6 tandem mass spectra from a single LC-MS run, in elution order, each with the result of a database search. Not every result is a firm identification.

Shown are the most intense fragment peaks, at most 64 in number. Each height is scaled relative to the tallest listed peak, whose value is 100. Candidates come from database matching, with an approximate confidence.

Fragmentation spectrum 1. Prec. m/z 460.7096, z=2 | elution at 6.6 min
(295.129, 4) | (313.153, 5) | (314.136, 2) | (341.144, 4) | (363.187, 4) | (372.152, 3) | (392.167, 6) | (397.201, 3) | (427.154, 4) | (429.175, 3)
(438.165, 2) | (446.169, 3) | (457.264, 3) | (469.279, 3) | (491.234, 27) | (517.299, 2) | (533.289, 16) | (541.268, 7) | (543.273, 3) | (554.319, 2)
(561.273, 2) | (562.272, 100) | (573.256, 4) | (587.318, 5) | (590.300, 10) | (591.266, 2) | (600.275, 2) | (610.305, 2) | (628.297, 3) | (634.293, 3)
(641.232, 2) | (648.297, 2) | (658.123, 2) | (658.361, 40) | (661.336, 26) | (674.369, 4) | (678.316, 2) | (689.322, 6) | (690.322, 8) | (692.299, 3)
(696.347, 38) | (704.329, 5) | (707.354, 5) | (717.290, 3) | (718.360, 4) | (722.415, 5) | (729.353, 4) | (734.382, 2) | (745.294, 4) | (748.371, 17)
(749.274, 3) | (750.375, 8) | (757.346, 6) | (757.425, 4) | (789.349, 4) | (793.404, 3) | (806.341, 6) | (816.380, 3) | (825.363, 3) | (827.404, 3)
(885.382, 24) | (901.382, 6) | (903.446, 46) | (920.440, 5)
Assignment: GDSVAVC(+57.02)GR (good)
Modified residues: carbamidomethylation on C7; Monoisotopic mass: 919.4182 Da; Bonds covered: 5 of 8; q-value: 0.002; Taxon: Periconia digitata; Measured neutral mass: 919.405 Da
Peak identities: 392.167 -> y3, 491.234 -> y4, 562.272 -> y5, 661.336 -> y6, 748.371 -> y7, 341.144 -> b4-18

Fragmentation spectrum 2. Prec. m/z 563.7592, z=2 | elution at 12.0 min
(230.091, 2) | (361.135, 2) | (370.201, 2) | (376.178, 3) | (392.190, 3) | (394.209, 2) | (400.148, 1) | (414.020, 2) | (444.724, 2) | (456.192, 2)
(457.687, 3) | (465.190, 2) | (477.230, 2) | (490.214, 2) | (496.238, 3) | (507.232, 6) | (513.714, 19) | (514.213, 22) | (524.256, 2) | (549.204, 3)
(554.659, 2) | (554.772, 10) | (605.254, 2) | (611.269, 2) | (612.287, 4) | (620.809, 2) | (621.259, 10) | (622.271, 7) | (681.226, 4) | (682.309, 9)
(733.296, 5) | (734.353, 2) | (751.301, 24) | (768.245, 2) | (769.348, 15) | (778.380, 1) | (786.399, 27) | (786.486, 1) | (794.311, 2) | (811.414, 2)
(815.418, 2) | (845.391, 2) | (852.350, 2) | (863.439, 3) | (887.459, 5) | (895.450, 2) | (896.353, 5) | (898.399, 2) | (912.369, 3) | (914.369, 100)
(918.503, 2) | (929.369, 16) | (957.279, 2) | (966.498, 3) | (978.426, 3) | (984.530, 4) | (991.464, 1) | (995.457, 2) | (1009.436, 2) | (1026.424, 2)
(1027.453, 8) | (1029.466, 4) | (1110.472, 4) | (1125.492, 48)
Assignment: VLYEDTGDSK (good)
Modified residues: none; Monoisotopic mass: 1125.5190 Da; Bonds covered: 5 of 9; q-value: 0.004; Taxon: Periconia digitata; Measured neutral mass: 1125.504 Da
Peak identities: 507.232 -> y5, 622.271 -> y6, 751.301 -> y7, 914.369 -> y8, 457.687 -> y8^2, 1027.453 -> y9, 490.214 -> y5-17, 733.296 -> y7-18, 896.353 -> y8-18, 1009.436 -> y9-18, 554.772 -> p-18^2, 361.135 -> int TGDS

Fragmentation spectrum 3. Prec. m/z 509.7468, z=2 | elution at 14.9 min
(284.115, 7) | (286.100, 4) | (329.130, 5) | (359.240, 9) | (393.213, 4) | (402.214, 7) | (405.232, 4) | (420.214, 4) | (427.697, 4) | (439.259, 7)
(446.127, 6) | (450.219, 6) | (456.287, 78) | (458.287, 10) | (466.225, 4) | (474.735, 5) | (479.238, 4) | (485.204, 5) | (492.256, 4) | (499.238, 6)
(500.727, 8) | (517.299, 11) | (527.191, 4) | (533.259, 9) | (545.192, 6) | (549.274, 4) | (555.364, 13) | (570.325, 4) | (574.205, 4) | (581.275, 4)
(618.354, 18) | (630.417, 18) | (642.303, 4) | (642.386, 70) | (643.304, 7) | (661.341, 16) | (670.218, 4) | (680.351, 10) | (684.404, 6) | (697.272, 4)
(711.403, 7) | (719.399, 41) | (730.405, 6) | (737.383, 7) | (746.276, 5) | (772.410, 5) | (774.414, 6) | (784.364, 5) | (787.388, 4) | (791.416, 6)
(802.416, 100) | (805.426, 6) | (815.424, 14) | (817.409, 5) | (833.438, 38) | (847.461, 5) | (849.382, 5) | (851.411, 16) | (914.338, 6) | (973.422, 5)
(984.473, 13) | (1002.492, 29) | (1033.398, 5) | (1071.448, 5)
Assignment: SEC(+57.02)SVPALR (good)
Modified residues: carbamidomethylation on C3; Monoisotopic mass: 1017.4913 Da; Bonds covered: 6 of 8; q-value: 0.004; Taxon: Periconia digitata; Measured neutral mass: 1017.479 Da
Peak identities: 359.240 -> y3, 456.287 -> y4, 555.364 -> y5, 642.386 -> y6, 802.416 -> y7, 466.225 -> y8^2, 439.259 -> y4-17, 446.127 -> b4-18, 545.192 -> b5-18

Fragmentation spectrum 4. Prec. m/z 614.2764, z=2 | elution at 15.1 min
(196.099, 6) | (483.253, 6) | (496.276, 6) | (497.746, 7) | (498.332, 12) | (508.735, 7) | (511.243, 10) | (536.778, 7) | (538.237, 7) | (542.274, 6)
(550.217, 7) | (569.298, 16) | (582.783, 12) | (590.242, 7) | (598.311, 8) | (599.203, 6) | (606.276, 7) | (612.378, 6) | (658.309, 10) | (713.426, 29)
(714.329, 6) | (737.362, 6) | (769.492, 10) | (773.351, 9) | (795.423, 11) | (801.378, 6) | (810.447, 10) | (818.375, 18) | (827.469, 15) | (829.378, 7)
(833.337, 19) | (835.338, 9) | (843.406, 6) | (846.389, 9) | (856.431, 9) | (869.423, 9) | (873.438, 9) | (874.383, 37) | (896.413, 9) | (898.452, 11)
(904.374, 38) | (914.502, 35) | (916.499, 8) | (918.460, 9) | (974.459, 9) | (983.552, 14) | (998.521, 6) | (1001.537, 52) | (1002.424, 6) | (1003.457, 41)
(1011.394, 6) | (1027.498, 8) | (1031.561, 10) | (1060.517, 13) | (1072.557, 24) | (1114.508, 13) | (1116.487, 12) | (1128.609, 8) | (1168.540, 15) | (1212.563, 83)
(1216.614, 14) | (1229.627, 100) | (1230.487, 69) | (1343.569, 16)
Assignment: no reliable match
Measured neutral mass: 1226.538 Da

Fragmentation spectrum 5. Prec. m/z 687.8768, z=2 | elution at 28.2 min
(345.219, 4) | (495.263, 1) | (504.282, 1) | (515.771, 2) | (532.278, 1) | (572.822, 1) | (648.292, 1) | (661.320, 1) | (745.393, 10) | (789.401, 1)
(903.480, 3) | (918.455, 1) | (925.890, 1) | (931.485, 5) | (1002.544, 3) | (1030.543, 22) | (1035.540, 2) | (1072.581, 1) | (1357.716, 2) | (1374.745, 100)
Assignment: RFEVVNWVPTK (fair)
Measured neutral mass: 1373.739 Da
Peak identities: 345.219 -> y3, 532.278 -> b4, 745.393 -> b6, 931.485 -> b7, 1030.543 -> b8, 515.771 -> b8^2, 903.480 -> a7, 1002.544 -> a8, 1374.745 -> p

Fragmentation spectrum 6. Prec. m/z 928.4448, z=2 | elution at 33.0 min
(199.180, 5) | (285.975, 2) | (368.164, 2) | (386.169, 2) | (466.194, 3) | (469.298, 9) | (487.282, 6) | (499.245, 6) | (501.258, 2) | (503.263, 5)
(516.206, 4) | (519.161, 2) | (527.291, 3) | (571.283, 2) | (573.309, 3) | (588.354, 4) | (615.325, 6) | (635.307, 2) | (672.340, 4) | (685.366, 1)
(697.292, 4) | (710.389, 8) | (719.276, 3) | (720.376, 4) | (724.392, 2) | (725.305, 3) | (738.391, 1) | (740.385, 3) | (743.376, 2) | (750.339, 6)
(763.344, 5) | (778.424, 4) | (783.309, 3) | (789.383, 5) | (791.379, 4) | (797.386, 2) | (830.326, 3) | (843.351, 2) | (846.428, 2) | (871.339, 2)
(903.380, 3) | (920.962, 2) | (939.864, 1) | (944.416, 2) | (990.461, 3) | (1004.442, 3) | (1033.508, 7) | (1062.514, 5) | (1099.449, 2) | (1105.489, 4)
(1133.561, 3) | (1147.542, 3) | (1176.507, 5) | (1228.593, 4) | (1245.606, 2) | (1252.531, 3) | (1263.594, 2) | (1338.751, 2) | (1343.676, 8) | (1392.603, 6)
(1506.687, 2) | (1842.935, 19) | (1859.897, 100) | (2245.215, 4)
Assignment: none found
Measured neutral mass: 1854.875 Da

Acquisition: Organism: Periconia digitata. Proteomic data were generated to support genome annotation of the fungus Periconia digitata, grown in several liquid media. Mycelium proteins were extracted sequentially with different buffers and analysed by LC-MS/MS. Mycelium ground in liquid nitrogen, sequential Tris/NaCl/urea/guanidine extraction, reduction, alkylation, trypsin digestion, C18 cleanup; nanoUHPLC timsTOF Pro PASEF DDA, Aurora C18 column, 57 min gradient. Conditions of this sample: strain: Y3 (CNCM I-4278); material: mycelium. The sample was digested using trypsin. The peptides were measured on timsTOF Pro.